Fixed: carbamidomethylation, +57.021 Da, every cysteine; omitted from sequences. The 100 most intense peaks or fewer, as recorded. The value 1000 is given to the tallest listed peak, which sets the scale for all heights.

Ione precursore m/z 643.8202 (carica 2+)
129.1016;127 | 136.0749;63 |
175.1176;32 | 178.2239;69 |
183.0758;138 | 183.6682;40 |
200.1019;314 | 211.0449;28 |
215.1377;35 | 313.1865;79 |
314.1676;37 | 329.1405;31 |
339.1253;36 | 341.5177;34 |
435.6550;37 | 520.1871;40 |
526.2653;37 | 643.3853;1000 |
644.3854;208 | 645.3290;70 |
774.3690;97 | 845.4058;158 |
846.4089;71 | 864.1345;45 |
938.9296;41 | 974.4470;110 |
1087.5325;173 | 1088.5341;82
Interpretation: AQLEAENDVAAR (90%)
Modified residues: none | Error: -0.3 ppm | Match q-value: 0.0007 | Neutral mass: 1285.626 Da | Order not fixed by the main ion series: A1-Q2, E6-A11
Assignments:
mz,ion
175.1176,y(1)
183.0758,b(2)-NH3
200.1019,b(2)
313.1865,b(3)
314.1676,int(LEA)
774.3690,y(7)
845.4058,y(8)
846.4089,y(8) isotope
974.4470,y(9)
1087.5325,y(10)
1088.5341,y(10) isotope

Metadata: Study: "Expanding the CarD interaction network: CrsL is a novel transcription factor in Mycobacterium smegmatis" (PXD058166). Organism(s): Mycolicibacterium smegmatis. Conditions of this sample: material: cells; genotype: wild type (untagged); time: stationary phase (24 h); medium: Middlebrook 7H9 with 0.2% glycerol and 0.05% Tween 80; extract: anti-FLAG immunoprecipitation eluate. The peptides result from digestion with trypsin. Which instrument and fragmentation? Orbitrap Fusion Lumos and HCD.